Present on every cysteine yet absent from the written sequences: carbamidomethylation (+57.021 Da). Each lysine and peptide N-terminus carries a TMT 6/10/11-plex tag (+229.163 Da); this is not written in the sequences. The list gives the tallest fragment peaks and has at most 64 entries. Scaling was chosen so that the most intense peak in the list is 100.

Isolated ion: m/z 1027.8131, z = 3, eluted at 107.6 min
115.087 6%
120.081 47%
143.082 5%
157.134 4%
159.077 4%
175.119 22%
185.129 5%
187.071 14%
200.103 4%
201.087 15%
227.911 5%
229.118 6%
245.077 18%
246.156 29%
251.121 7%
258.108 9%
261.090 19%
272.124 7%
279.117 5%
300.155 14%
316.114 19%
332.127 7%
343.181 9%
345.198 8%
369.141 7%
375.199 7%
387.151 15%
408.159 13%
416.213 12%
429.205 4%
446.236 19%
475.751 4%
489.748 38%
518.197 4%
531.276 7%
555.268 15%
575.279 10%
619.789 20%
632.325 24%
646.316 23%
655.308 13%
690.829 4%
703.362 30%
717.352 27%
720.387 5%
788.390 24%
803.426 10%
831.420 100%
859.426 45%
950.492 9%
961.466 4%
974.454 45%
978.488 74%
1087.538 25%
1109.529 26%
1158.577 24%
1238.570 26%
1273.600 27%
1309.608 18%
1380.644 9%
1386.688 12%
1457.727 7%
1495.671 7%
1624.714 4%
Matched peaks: y1 +R (175.119); y2 +A (246.156); y3 +E (375.199); y4 +A (446.236); y5 +E (575.279); y6 +A (646.316); y7 +A (717.352); y8 +A (788.390); y9 +A (859.426); y10 +D (974.454); y11 +L (1087.538); y12 +A (1158.577); y13 +D (1273.600); y14 +L (1386.688); y15 +A (1457.727); b1 +D (345.198); b2 +W (531.276); b3 +T (632.325); b4 +A (703.362); b5 +Q (831.420); b6 +F (978.488); b7 +M (1109.529); b8 +E (1238.570); b9 +A (1309.608); b10 +A (1380.644); b11 +D (1495.671); b12 +E (1624.714); y4-17 (429.205); b6-17 (961.466); a5 (803.426); a6 (950.492); AA-28 internal (115.087); AA internal (143.082); AL-28 internal (157.134); AD-28 internal (159.077); AL internal (185.129); AD internal (187.071); AQ internal (200.103); EA internal (201.087); LD internal (229.118); DE internal (245.077); FM-28 internal (251.121); AAD internal (258.108); ME internal (261.090); EAA internal (272.124); FM internal (279.117); ALD internal (300.155); ADE internal (316.114); MEA internal (332.127); EAAD internal (387.151); FME internal (408.159); imm. F (120.081)
Suggested sequence: DWTAQFMEAADEALDALDAAAAEAEAR (99%)
Modified residues: only the fixed ones | Formula: C129[13C]4H202N33[15N]O48S | Calculated mass: 3080.4236 Da | Share of listed intensity explained: 88% | Backbone bonds with an ion: 26 of 26

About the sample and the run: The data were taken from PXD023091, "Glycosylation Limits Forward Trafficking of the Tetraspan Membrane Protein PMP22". Sample source (organism): Homo sapiens. HEK293 cells transfected with myc-PMP22 variants; anti-myc co-IP from CHAPS lysates, chloroform/methanol precipitation, trypsin digestion, TMT 6-plex labelling; MudPIT LC-MS/MS on Q Exactive HF or Exploris 480, DDA HCD. Conditions of this sample: strain: HEK293; material: cell lysate; treatment: anti-myc co-immunoprecipitation (PMP22 bait); extract: anti-myc immunoprecipitate; method: TMT 6-plex, MudPIT LC-MS/MS. Proteins were proteolysed with trypsin. These are HCD spectra.